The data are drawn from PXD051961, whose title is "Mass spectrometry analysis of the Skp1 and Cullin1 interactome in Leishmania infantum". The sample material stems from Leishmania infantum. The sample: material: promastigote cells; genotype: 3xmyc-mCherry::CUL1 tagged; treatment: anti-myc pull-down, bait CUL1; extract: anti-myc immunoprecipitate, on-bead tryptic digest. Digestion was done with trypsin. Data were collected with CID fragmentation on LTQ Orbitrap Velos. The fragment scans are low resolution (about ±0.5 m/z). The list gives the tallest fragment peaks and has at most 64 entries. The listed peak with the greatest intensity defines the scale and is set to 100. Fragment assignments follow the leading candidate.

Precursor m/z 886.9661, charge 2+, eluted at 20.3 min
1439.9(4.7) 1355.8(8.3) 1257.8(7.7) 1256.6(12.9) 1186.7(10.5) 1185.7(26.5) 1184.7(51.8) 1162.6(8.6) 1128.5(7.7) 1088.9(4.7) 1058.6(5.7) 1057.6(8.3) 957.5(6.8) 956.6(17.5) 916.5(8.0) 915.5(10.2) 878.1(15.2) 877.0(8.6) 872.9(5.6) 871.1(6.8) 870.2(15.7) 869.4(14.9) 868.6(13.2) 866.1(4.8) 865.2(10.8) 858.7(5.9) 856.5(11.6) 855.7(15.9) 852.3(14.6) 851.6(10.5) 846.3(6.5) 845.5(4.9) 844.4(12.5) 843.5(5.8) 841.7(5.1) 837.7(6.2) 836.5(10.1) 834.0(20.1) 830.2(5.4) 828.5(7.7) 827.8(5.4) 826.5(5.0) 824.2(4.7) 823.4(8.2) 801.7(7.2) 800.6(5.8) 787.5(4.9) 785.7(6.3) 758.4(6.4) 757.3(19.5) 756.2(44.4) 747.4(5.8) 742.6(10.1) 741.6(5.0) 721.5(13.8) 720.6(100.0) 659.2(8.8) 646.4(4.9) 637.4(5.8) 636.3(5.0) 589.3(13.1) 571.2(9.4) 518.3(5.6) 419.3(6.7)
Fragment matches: [(828.5, "y8"), (915.5, "y9 +S"), (1184.7, "y12 +PTA"), (1439.9, "y15 +PSA"), (720.6, "y15^2"), (756.2, "y16^2 +A"), (518.3, "b5"), (589.3, "b6 +A"), (787.5, "b8 +PT"), (858.7, "b9 +A"), (571.2, "b6-H2O"), (878.1, "prec-H2O^2"), (1185.7, "y12 iso1")]
Interpretation: YVAPSAPTASAPSAVVER (90%)
PTMs: none; Precursor mass error: +4.0 ppm; Matched intensity: 40%; Bond coverage: 7 of 17; Species: Leishmania infantum; Measured neutral mass: 1771.918 Da; Residues whose order the peaks leave open: Y1-V2, P4-S5, P7-T8, A11-R18